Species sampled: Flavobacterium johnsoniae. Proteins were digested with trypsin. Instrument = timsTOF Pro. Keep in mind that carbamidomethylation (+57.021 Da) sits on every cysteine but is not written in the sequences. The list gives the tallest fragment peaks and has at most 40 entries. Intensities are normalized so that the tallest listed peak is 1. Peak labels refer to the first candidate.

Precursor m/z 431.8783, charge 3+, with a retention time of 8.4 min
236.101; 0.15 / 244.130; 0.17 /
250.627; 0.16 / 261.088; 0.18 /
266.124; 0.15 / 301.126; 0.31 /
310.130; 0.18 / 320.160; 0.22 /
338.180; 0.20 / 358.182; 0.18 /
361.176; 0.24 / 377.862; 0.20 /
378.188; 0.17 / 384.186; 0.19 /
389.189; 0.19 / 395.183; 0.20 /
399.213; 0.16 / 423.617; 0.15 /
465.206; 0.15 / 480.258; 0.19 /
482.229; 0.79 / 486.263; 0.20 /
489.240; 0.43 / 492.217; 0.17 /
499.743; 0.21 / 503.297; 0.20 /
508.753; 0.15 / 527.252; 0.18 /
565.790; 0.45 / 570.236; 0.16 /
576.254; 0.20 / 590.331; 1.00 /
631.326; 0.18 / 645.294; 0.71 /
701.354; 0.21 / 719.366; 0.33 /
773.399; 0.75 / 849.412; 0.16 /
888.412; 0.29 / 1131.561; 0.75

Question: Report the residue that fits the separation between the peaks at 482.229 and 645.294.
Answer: Delta = 163.065; match: tyrosine (Y) (residue mass 163.063).

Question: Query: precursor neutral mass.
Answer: A neutral mass of 1292.613 Da follows from (m/z − 1.00728) × 3.

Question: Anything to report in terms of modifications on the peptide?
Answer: No, nothing to report.

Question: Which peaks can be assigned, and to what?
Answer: b2-NH3 at 261.088 | y2 at 338.180 | y6-H2O 2+ at 378.188 | b3-NH3 at 389.189 | y4-NH3 at 465.206 | y4 at 482.229 | internal NKDK at 486.263 | y8-H2O 2+ at 499.743 | y8 2+ at 508.753 | y9 2+ at 565.790 | b5-H2O at 631.326 | y5 at 645.294 | y6 at 773.399 | y7 at 888.412

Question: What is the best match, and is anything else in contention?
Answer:
* YNKDKYSGYR (99%)

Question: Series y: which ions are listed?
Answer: y2, y4, y5, y6, y7, y8 and y9.